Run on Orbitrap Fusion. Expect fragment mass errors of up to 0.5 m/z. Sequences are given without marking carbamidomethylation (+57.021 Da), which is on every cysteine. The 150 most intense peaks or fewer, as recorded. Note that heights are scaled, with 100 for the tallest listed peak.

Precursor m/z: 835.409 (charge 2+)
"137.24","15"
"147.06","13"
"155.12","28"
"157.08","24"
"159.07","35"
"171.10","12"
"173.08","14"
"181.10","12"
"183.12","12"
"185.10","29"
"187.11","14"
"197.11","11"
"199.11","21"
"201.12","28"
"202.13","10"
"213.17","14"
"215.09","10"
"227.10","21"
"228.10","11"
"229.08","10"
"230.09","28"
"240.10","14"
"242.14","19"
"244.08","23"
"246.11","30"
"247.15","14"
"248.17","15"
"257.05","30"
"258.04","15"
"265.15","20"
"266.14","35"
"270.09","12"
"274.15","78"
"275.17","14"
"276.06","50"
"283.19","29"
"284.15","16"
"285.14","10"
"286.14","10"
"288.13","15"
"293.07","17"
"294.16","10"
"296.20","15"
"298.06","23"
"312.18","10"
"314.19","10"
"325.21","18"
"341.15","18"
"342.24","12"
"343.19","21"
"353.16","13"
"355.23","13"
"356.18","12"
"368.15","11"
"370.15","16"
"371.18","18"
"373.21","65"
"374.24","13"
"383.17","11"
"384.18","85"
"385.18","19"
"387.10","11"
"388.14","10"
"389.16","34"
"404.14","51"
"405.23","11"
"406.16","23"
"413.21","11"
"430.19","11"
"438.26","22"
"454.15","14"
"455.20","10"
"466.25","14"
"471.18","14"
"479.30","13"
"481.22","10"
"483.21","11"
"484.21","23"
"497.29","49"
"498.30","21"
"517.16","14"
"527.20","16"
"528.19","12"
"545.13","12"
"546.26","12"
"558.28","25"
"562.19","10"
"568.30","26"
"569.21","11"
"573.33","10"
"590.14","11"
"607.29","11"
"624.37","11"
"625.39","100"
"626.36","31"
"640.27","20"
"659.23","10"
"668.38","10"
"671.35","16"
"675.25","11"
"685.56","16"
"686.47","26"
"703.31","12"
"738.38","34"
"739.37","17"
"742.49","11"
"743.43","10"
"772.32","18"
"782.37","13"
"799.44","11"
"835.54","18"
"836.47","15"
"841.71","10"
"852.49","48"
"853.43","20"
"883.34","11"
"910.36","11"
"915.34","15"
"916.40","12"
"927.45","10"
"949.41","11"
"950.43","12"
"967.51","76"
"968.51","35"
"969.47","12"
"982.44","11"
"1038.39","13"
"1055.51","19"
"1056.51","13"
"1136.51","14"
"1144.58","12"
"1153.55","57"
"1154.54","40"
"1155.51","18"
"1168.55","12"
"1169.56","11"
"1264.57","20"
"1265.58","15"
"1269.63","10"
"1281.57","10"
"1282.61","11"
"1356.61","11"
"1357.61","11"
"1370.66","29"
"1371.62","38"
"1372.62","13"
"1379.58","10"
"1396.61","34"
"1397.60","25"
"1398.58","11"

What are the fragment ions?
ion	m/z
y1	155.12
y2	283.19
y3	384.18
y4	497.29
y5	568.30
y6	625.39
y7	738.38
y8	852.49
y9	967.51
y10	1153.55
y11	1281.57
y12	1396.61
b2	274.15
b3	389.16
b4	517.16
b5	703.31
y2-H2O	265.15
y2-NH3	266.14
y4-H2O	479.30
b3-H2O	371.18
b7-NH3	915.34
a2	246.11
a5	675.25
Imm-W	159.07
y3 M+1	385.18
y4 M+1	498.30
y5 M+1	569.21
y6 M+1	626.36
y7 M+1	739.37
y8 M+1	853.43
y9 M+1	968.51
y10 M+1	1154.54
y12 M+1	1397.60

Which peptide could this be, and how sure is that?
ICDQWDNLGALTQK(+8) (confidence 99%)

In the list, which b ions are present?
b2, b3, b4 and b5.

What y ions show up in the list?
y1, y2, y3, y4, y5, y6, y7, y8, y9, y10, y11 and y12.

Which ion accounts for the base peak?
The peak at m/z 625.39 is assigned to y6, which represents the last 6 residues (GALTQK), charge 1+.